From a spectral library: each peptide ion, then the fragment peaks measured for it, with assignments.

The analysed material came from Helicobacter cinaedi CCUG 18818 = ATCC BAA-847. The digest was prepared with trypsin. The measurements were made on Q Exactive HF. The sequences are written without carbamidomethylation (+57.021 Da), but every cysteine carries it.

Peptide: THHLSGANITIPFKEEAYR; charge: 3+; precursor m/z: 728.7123
110.072  1409 immonium H, 129.102  1302, 167.092  569, 175.119  1263 y1, 195.088  976
217.133  747, 223.155  725 int(HL-CO), 239.114  2797 b2, 245.130  528 b4^2+, 251.150  1002 int(HL)
342.201  616, 358.162  573 b3-H2O, 376.173  1380 b3, 409.221  608 y3, 409.698  1784 b8^2+
466.241  876 b9^2+, 489.257  594 b4, 499.247  611, 500.355  2974, 507.760  1275 b10-H2O^2+
516.767  624 b10^2+, 520.264  2222 y8^2+, 538.261  780 y4, 580.284  533, 667.306  1177 y5
704.348  535 b7, 776.403  700, 795.400  1320 y6, 818.390  2056 b8, 848.440  473 y15^2+
917.504  495, 931.468  529 b9, 942.465  1033 y7, 973.511  736 y17^2+, 1014.511  1252 b10-H2O
1022.495  468 y8-NH3, 1032.526  504 b10, 1039.521  9999 y8, 1152.603  970 y9, 1253.649  1277 y10
Assignment confidence: 99%

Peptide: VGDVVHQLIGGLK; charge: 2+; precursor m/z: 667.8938
110.072  2457 immonium H, 120.081  1968, 129.102  4089 a2, 130.086  2690 y1-NH3, 147.113  3913 y1
169.133  1307, 187.108  1423, 237.135  1034 int(VH), 260.197  1158 y2, 266.124  1401 int(HQ)
267.150  1193, 272.124  9999 b3, 304.018  1542, 317.218  925 y3, 326.170  941
343.197  4638 a4, 371.192  4111 b4, 374.239  4133 y4, 379.210  869 int(HQL), 433.267  4262 y8^2+
482.801  1242 y9^2+, 487.324  2401 y5, 492.292  1004 int(HQLI), 532.334  969 y10^2+, 579.327  902 a6
589.853  821 y11^2+, 600.409  3542 y6, 607.323  1590 b6, 618.360  2893 y12^2+, 711.443  2297 y7-NH3
719.422  1296, 728.469  3877 y7, 735.378  2081 b7, 848.464  2242 b8, 865.526  9945 y8
886.439  839, 904.452  917, 961.544  863 b9, 964.595  3996 y9, 1075.586  1728 b11
Assignment confidence: 99%